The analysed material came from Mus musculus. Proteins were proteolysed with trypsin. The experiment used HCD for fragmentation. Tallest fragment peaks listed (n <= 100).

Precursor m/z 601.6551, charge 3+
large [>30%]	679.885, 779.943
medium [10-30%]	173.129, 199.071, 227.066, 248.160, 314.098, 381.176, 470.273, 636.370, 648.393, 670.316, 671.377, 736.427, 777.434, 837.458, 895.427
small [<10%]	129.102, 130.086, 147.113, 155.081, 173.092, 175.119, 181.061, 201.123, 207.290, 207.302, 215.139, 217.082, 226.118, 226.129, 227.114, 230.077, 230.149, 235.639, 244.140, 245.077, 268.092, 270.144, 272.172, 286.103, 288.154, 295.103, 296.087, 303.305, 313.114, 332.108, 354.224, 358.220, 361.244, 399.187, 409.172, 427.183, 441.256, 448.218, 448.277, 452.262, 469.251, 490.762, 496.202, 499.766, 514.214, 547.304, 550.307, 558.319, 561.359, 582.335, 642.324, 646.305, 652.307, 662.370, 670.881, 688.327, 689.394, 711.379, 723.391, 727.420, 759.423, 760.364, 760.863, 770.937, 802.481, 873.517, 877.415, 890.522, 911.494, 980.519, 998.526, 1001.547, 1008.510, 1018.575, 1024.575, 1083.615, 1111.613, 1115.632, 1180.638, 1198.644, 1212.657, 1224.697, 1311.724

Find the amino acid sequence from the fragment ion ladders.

The precursor's neutral mass is 1801.943 Da, given m/z 601.6551 and charge 3+.

y ladder, read from the C-terminal end, beginning with water plus a proton (19.018):
y1 147.113: +128.095 = K
y2 248.160: +101.047 = T
y3 361.244: +113.084 = L/I
y4 448.277: +87.033 = S
y5 561.359: +113.082 = L/I
y6 648.393: +87.034 = S
y7 777.434: +129.041 = E
y8 890.522: +113.088 = L/I
y9 1018.575: +128.053 = Q
y10 1115.632: +97.057 = P
Gap between the last y ion and the whole peptide (MH+): 687.32 = an open gap

b ladder as read from the N-terminus, with a proton (1.007) as the base:
b2 245.077: +244.070 = maybe D + E, or M(+15.99) + P; order not shown
b3 332.108: +87.031 = S
b? 688.327: +356.219 = an open gap

What the steps support is [gap 244.070]S[gap 356.219]PQLESLSLTK; they leave the rest open. Mass does not tell L from I, so L stands for either.

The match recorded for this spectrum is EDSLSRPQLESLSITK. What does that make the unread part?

Gap 244.070 -> ED (244.070)
Gap 356.219 -> LSR (356.217)
The peptide's calculated mass is 1801.942 Da.

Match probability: 0.99
Explained peaks: 679.885 -> y(12)^2, 779.943 -> y(14)^2, 248.160 -> y(2), 736.427 -> y(13)^2, 648.393 -> y(6), 777.434 -> y(7), 895.427 -> b(8)-H2O, 227.066 -> b(2)-H2O, 636.370 -> y(11)^2, 173.129 -> internal-SL-CO, 670.316 -> b(6)-H2O, 671.377 -> y(12)-NH3^2, 314.098 -> b(3)-H2O, 837.458 -> y(15)^2, 448.277 -> y(4), 245.077 -> b(2), 147.113 -> y(1), 670.881 -> y(12)-H2O^2, 129.102 -> y(1)-H2O, 217.082 -> a(2), 890.522 -> y(8), 201.123 -> internal-SL, 1008.510 -> b(9)-H2O, 1115.632 -> y(10), 226.118 -> internal-PQ, 558.319 -> y(10)^2, 130.086 -> y(1)-NH3, 469.251 -> internal-SRPQ, 230.149 -> y(2)-H2O, 361.244 -> y(3), 770.937 -> y(14)-H2O^2, 759.423 -> y(7)-H2O, 561.359 -> y(5), 514.214 -> b(5)-H2O, 244.140 -> internal-SR, 270.144 -> internal-SLS-H2O, 427.183 -> b(4)-H2O, 215.139 -> internal-IT, 727.420 -> y(13)-H2O^2, 332.108 -> b(3), 226.129 -> internal-SR-H2O, 1018.575 -> y(9), 688.327 -> b(6), 1001.547 -> y(9)-NH3, 448.218 -> b(8)-H2O^2, 288.154 -> internal-SLS